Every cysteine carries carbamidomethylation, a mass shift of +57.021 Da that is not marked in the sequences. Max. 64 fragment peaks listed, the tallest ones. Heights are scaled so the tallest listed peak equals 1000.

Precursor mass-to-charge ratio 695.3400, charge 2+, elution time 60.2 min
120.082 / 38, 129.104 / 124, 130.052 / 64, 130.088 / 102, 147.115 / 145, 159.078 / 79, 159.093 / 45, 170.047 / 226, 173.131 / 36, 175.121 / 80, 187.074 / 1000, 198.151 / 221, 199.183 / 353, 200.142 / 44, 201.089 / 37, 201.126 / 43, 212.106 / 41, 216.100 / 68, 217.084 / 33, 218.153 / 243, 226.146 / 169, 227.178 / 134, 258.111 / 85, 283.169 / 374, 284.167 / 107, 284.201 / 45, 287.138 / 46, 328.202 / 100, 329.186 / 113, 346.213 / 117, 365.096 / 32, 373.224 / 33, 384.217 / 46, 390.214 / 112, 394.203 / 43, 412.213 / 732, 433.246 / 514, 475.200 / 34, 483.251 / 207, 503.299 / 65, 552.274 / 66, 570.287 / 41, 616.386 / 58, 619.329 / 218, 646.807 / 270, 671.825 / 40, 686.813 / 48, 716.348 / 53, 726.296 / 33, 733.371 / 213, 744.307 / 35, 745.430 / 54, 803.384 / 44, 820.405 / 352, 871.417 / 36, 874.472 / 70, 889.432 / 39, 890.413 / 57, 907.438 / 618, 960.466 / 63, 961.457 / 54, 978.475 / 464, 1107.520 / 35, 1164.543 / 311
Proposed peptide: PKGQ(deam)ASSNGCAALK
How sure: leaning, 75%
Could also be: PKGQ(deam)ASSNGCALAK (doubtful, 10%)
Neutral mass: 1388.665 Da
Identified fragments (first sequence): 187.074 int. GQ(deam) | 907.438 y9 | 978.475 y10 | 820.405 y8 | 1164.543 y12 | 619.329 y6 | 733.371 y7 | 147.115 y1 | 129.104 y1-H2O | 130.088 y1-NH3 | 258.111 int. GQ(deam)A | 159.078 int. AS | 960.466 y10-H2O | 890.413 y9-NH3 | 961.457 y10-NH3 | 716.348 y7-NH3 | 803.384 y8-NH3 | 570.287 b6 | 889.432 y9-H2O | 201.089 int. Q(deam)A | 1107.520 y11

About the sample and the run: The biological material was derived from Homo sapiens. The experiment used HCD for fragmentation.